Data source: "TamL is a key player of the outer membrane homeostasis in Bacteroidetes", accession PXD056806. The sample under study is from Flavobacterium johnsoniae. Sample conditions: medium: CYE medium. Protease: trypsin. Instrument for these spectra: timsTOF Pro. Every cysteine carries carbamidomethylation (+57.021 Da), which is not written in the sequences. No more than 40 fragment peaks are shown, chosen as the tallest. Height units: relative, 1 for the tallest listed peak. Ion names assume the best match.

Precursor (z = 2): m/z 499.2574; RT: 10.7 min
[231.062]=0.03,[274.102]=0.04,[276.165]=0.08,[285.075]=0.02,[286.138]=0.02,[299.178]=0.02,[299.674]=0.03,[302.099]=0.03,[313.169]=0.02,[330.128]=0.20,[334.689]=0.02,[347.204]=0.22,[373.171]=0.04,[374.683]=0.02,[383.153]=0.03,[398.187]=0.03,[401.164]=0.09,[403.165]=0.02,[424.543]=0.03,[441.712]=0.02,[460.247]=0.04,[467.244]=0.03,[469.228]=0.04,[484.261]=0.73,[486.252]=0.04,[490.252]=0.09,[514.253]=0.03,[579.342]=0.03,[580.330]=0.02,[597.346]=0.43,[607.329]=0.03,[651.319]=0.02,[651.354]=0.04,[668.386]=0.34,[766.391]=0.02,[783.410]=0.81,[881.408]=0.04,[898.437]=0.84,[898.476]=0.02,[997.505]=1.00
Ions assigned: 276.17 is y2, 347.20 is y3, 484.26 is y4, 597.35 is y5, 299.18 is y5(2+), 668.39 is y6, 334.69 is y6(2+), 783.41 is y7, 898.44 is y8, 330.13 is b3, 401.16 is b4, 514.25 is b5, 651.32 is b6, 467.24 is y4-NH3, 579.34 is y5-H2O, 580.33 is y5-NH3, 651.35 is y6-NH3, 766.39 is y7-NH3, 881.41 is y8-NH3, 383.15 is b4-H2O, 373.17 is a4, 486.25 is a5, 490.25 is prec-H2O(2+), 997.51 is prec, 231.06 is int DD, 302.10 is int DDA
Candidate sequences:
  VDDALHATR (secure, 99%)
Molecular formula: C41H68N14O15; Bond coverage: 7 of 8; Order not fixed by the main ion series: T8-R9